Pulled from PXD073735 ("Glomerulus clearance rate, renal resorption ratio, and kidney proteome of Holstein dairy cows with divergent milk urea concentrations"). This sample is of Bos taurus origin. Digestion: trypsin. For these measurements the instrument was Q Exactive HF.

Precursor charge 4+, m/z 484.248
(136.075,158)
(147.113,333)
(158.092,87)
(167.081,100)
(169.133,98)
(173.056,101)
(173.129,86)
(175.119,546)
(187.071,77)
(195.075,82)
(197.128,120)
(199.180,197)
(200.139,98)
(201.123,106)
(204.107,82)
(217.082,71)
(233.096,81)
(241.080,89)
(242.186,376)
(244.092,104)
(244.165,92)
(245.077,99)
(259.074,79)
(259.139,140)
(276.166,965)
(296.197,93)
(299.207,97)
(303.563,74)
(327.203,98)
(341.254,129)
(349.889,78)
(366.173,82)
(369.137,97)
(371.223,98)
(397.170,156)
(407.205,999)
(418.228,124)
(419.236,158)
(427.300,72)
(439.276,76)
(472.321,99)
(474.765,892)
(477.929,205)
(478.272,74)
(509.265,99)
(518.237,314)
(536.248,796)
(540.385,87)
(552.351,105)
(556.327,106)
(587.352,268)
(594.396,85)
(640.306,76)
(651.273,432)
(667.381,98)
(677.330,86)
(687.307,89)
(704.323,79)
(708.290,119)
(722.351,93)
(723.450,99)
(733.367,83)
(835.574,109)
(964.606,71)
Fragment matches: y1 (175.119) | y2 (276.166) | y3 (407.205) | y3^2 (204.107) | y4 (536.248) | y5 (651.273) | y6 (708.290) | b2 (242.186) | b3 (341.254) | b5 (540.385) | b8 (835.574) | b9 (964.606) | b10^2 (556.327) | b10^3 (371.223) | y1-17 (158.092) | y2-17 (259.139) | y4-18 (518.237) | int(PV-28) (169.133) | int(DG) (173.056) | int(PV) (197.128) | int(AK) (200.139) | int(DE-28) (217.082) | int(MT) (233.096) | int(DE) (245.077) | int(PVV) (296.197) | int(KVA) (299.207) | int(KVAK) (427.300)
Sequences that fit:
- IKVAKPVVEM[+15.9949]DGDEMTR [firm, 99%]
PTMs: oxidation on M10; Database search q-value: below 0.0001; Protein: Isocitrate dehydrogenase [NADP], mitochondrial (IDH2, Q04467); Measured neutral mass: 1932.963 Da; Order not shown by the fragments: I1-K2, A4-K5, P6-V8